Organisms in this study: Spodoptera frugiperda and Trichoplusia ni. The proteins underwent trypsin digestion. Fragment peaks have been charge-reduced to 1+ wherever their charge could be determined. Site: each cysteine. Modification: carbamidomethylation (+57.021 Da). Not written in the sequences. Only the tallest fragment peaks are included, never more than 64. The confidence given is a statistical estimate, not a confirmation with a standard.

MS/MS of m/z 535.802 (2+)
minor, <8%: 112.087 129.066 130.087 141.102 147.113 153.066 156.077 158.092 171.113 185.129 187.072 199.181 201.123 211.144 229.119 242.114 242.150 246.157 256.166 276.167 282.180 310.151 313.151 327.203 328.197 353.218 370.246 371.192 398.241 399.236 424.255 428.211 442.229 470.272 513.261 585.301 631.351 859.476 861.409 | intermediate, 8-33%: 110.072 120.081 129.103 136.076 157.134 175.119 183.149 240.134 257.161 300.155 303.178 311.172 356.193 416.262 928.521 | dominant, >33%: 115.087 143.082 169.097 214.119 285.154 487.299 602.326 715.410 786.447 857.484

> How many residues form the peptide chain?
Residue count: 12.

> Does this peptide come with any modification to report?
Modifications to report: none.

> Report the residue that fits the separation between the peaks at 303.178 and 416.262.
The interval measures 113.084 and matches leucine or isoleucine (L/I), residue mass 113.084.

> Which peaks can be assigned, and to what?
imm. R-NH3 112.087, a2 115.087, int. GA 129.066, b2 143.082, int. AL-CO 157.134, y1-NH3 158.092, int. LG 171.113, y1 175.119, int. AL 185.129, int. DA 187.072, int. LD-CO 201.123, b3 214.119, int. LD 229.119, int. ALG 242.150, y2 246.157, int. AAL 256.166, a4 257.161, b4 285.154, int. ALD 300.155, y3 303.178, int. AAAL 327.203, a5 328.197, b5 356.193, int. AALD 371.192, y4-NH3 399.236, y4 416.262, y5-NH3 470.272, y5 487.299, y6-NH3 585.301, y6 602.326, y7 715.410, y8 786.447, y9 857.484, y10 928.521

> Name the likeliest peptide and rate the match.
{"AAAAALDALGAR": "99%"}